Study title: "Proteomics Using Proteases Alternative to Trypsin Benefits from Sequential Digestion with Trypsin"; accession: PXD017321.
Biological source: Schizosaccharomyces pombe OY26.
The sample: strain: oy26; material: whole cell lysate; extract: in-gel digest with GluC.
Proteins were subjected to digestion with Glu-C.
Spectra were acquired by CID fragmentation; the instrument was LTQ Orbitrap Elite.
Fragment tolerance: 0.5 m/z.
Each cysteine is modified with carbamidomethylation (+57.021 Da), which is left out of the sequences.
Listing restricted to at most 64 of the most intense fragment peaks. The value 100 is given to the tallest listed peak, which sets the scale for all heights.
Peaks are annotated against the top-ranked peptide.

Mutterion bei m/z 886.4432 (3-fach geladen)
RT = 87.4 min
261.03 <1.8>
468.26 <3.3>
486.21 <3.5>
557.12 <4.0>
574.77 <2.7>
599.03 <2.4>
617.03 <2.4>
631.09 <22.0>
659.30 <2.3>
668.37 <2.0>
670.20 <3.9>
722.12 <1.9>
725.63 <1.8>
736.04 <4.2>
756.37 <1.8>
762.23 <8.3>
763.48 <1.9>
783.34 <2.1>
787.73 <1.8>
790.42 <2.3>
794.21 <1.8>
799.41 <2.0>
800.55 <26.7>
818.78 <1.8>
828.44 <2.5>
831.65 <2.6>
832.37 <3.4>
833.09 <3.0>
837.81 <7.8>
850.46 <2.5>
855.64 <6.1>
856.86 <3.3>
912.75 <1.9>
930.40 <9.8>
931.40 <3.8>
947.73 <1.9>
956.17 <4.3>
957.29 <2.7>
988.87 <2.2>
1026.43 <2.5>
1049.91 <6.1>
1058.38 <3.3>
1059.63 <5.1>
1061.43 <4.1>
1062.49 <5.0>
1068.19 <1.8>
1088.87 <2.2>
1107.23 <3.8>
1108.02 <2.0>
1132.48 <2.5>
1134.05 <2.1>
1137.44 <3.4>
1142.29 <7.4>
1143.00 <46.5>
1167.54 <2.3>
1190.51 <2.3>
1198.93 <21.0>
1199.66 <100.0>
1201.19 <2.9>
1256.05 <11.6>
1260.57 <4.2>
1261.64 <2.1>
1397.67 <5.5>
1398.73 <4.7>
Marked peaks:
mz,ion
930.40,y9
1058.38,y10 +Q
1397.67,y13 +PLE
1137.44,y21++
659.30,b7
1260.57,b12
631.09,b12++
736.04,b14++ +PL
800.55,b15++ +E
1107.23,b21++
1143.00,b22++ +A
762.23,b22+++
1198.93,b23++ +I
1256.05,b24++ or y24-H2O++
931.40,y9 13C
1261.64,b12 13C
1398.73,y13 13C
Top hit: KAPSM(ox)GAKSLCIPLEQPSGEDAIIE [99%]
Modifications: oxidation on M5; Molecular formula: C113H189N29O40S2; Calculated mass: 2656.3088 Da; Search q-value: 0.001; Organism: Schizosaccharomyces pombe; Measured neutral mass: 2656.308 Da